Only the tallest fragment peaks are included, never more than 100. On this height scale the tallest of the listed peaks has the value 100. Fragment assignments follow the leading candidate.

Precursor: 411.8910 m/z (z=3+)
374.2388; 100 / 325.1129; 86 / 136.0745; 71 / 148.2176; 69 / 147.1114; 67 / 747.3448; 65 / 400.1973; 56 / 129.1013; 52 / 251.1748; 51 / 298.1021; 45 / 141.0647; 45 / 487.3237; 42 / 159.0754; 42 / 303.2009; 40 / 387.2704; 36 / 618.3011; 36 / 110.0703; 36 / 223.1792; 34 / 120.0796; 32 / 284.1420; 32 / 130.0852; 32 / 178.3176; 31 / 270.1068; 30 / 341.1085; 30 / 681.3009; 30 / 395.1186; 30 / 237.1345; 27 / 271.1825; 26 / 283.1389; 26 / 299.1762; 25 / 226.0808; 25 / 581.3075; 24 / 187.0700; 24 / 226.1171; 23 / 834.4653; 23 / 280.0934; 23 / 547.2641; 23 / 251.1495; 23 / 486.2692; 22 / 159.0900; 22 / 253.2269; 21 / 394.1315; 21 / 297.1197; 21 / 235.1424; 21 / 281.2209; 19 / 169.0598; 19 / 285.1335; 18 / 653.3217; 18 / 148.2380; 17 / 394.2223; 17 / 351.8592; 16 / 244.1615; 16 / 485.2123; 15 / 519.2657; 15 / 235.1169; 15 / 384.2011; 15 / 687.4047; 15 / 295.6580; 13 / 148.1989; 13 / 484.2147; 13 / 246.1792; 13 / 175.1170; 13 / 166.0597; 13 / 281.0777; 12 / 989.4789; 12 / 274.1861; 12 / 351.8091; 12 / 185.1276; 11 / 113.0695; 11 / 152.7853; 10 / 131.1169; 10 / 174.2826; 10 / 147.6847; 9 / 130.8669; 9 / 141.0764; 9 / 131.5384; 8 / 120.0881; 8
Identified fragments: 147.1114 y1 +K | 246.1792 y2 +V | 303.2009 y3 +G | 374.2388 y4 +A | 487.3237 y5 +L | 244.1615 y5 2+ | 687.4047 y7 +AE | 834.4653 y8 +F | 486.2692 y9 2+ +H | 400.1973 b3 +YVH | 547.2641 b4 +F | 618.3011 b5 +A | 747.3448 b6 +E | 129.1013 y1-H2O | 130.0852 y1-NH3 | 235.1424 a2 | 519.2657 a4 | 384.2011 internal-VHF | 485.2123 internal-HFAE | 110.0703 imm H | 120.0796 imm F | 136.0745 imm Y
Possible sequences: {"YVHFAELAGVK": 0.99}
Modifications: none
Formula: C59H88N14O15
Monoisotopic mass: 1232.6554 Da
Error: -3.4 ppm
Cleavage: one end was not made by the enzyme
Residues whose order the peaks leave open: Y1-V2

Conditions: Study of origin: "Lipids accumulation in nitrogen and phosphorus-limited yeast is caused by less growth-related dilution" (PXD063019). Organisms in this study: Yarrowia lipolytica and Rhodotorula toruloides. Enzymatic digestion was performed using trypsin. Fragmentation: HCD.